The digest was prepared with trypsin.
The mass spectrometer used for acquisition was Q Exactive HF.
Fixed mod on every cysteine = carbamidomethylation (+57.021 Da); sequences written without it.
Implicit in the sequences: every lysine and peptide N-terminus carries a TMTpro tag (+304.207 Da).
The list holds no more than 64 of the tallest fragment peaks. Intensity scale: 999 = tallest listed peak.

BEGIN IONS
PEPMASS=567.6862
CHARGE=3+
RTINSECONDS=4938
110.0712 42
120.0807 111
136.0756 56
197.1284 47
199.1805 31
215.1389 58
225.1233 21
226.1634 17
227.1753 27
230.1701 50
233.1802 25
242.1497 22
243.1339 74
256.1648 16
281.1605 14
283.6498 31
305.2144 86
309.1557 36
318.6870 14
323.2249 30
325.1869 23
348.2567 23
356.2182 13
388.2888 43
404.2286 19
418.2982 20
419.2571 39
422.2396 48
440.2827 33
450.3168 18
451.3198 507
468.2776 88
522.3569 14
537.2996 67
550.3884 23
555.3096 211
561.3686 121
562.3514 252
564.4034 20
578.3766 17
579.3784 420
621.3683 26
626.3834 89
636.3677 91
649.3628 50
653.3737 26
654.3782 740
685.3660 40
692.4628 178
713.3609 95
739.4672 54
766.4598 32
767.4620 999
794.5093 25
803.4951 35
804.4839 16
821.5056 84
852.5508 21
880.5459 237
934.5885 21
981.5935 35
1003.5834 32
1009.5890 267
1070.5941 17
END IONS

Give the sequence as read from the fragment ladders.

Given a precursor m/z of 567.6862 and a charge of 3+, the neutral mass equals 1700.037 Da.

y series, C-terminal residue first, counted from water plus a proton (19.018):
y1 451.3198: +432.3020 = K(+304.21)
y2 579.3784: +128.0586 = Q
y3 692.4628: +113.0844 = L/I
y4 821.5056: +129.0428 = E
y5 934.5885: +113.0829 = L/I
Subtract the last y ion from the whole peptide (MH+): 766.46 = a gap of unknown composition

b ladder, starting at 1.007 for a proton, read from the N-terminus:
b1 468.2776: +467.2703 = Y with the terminal +304.21
b2 555.3096: +87.0320 = S
b3 654.3782: +99.0686 = V
b4 767.4620: +113.0838 = L/I
b5 880.5459: +113.0839 = L/I
b6 1009.5890: +129.0431 = E
Subtracting water and the last b ion from MH+: 673.44 = a gap of unknown composition

Peptide matched to the spectrum: YSVLLEIQK, computed mass 1700.037 Da. The ladders do not distinguish L from I.

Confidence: near certain, 99%
Marked peaks:
  451.3198 y1
  226.1634 y1²⁺
  579.3784 y2
  692.4628 y3
  821.5056 y4
  934.5885 y5
  468.2776 b1
  555.3096 b2
  654.3782 b3
  767.4620 b4
  880.5459 b5
  1009.5890 b6
  561.3686 y2-H2O
  562.3514 y2-NH3
  803.4951 y4-H2O
  804.4839 y4-NH3
  537.2996 b2-H2O
  636.3677 b3-H2O
  440.2827 a1
  626.3834 a3
  739.4672 a4
  852.5508 a5
  981.5935 a6
  199.1805 internal-LL-CO
  215.1389 internal-LE-CO
  225.1233 internal-LE-H2O
  227.1753 internal-LL
  242.1497 internal-IQ
  243.1339 internal-LE
  356.2182 internal-LLE
  136.0756 Y immonium
  305.2144 cleaved tag